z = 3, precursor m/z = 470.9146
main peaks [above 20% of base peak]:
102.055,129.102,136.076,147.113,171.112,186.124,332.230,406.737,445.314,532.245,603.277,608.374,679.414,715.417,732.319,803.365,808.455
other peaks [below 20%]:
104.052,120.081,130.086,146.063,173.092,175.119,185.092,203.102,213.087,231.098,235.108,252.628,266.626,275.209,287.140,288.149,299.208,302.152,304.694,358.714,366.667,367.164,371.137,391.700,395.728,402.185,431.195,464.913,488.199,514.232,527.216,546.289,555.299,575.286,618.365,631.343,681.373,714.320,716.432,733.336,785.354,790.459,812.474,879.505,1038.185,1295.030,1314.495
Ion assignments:
* 147.113 = y1
* 275.209 = y2
* 332.230 = y3
* 445.314 = y4
* 608.374 = y5
* 304.694 = y5 2+
* 679.414 = y6
* 808.455 = y7
* 879.505 = y8
* 555.299 = y10 2+
* 302.152 = b2
* 431.195 = b3
* 532.245 = b4
* 266.626 = b4 2+
* 603.277 = b5
* 732.319 = b6
* 366.667 = b6 2+
* 803.365 = b7
* 402.185 = b7 2+
* 129.102 = y1-H2O
* 130.086 = y1-NH3
* 790.459 = y7-H2O
* 395.728 = y7-H2O 2+
* 546.289 = y10-H2O 2+
* 514.232 = b4-H2O
* 714.320 = b6-H2O
* 785.354 = b7-H2O
* 146.063 = a1
* 575.286 = a5
* 464.913 = prec-H2O 3+
* 171.112 = int(LG)
* 173.092 = int(TA)
* 186.124 = int(GK)
* 203.102 = int(ET-CO)
* 213.087 = int(ET-H2O)
* 231.098 = int(ET)
* 235.108 = int(AY)
* 299.208 = int(LGK)
* 102.055 = imm E
* 104.052 = imm M
* 136.076 = imm Y
Best match: (ac)-MKETAEAYLGKK
Confidence in the match: high, 99%
Alternative assignments: none close
PTMs: acetylation on the N-terminus
Elemental formula: C62H103N15O20S
Calculated mass: 1409.7225 Da
Precursor error: -0.3 ppm
Matched intensity: 80%
Bonds covered: 10 of 11
Protein match: Endoplasmic reticulum chaperone BiP (HSPA5, P11021)
Organism: Homo sapiens
Measured neutral mass: 1409.722 Da

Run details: The material is from Homo sapiens. The proteins underwent trypsin digestion. Fragmentation = HCD.